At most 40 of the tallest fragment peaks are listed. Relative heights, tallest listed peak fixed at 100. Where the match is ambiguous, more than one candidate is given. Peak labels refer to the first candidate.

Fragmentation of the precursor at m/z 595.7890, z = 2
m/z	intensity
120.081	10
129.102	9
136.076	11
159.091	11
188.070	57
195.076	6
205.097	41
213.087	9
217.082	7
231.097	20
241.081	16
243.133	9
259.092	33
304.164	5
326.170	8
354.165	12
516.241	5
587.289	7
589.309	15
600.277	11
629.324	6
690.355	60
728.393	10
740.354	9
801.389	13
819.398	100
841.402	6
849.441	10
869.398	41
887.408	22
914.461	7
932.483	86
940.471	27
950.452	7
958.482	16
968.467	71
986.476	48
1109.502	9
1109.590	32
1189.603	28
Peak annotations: immonium W 159.091, y1 205.097, a2 231.097, b2-H2O 241.081, int(EI) 243.133, b2 259.092, y2 304.164, b3-H2O 354.165, int(ETRE) 516.241, y4 589.309, y5 690.355, b6-H2O 740.354, y6-H2O 801.389, y6 819.398, b7-H2O 869.398, b7 887.408, y7 932.483, a8 958.482, b8-H2O 968.467, b8 986.476
Putative peptide: EEIETREVW - 99%
PTMs: none | Monoisotopic mass: 1189.5615 Da | Matched intensity: 70% | Cleavages seen: 6 of 8 | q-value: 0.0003 | From protein: Cytoplasmic dynein 2 intermediate chain 1 (DYNC2I1, Q8WVS4) | Residues: 547-555 | Precursor neutral mass: 1189.563 Da | Order not fixed by the main ion series: R6-E7

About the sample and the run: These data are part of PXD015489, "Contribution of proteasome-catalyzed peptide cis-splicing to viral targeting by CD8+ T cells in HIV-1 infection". The sample comes from Homo sapiens. Experimental condition: strain: C8166; material: T cell line cells; treatment: uninfected; extract: HLA class I-bound peptides (W6/32 immunoprecipitation). There was no protease digestion in this experiment. Run on Orbitrap Fusion Lumos.